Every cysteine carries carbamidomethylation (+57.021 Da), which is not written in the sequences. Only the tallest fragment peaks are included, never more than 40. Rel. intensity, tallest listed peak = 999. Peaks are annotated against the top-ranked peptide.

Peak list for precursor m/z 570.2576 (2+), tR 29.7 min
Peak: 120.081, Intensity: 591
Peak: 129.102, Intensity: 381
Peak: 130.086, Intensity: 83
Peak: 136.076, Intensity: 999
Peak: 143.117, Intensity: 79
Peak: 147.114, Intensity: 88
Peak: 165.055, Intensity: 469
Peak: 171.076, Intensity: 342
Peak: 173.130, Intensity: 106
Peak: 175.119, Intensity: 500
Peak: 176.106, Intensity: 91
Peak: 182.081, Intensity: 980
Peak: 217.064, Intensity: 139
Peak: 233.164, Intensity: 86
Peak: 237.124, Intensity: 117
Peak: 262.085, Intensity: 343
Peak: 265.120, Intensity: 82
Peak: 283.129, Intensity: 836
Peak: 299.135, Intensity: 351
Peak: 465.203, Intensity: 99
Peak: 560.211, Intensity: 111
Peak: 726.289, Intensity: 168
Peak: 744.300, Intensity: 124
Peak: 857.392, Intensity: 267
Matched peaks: 136.08 Imm-Y | 182.08 y1 | 283.13 y2 | 299.14 internal PNS | 262.09 b2 | 857.39 b8 | 726.29 b7-H2O | 744.30 b7 | 560.21 b5 | 265.12 y2-H2O
Suggested sequence: M[Oxidation]NPNSPSITY (prob. 99%)
Molecular formula: C48H74N12O18S
Bond coverage: 5 of 9
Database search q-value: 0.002
Taxon: Homo sapiens
Termini: one end was not made by the enzyme
Stretches of unproven order: M1-N2, P3-S5, P6-S7

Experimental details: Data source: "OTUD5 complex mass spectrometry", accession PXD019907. Sample origin: Homo sapiens. Affinity purification of Flag-tagged OTUD5 from nuclear extracts of a stable Hep3B cell line to identify interacting proteins, in particular E3 ubiquitin ligases. Sample details: strain: Hep3B; material: nuclear extract; genotype: stable Flag-OTUD5 overexpression; treatment: bait: Flag-OTUD5; medium: DMEM with 10% FBS; extract: anti-Flag M2 immunoprecipitation. Digestion enzyme: trypsin. Acquisition: HCD on Q Exactive HF.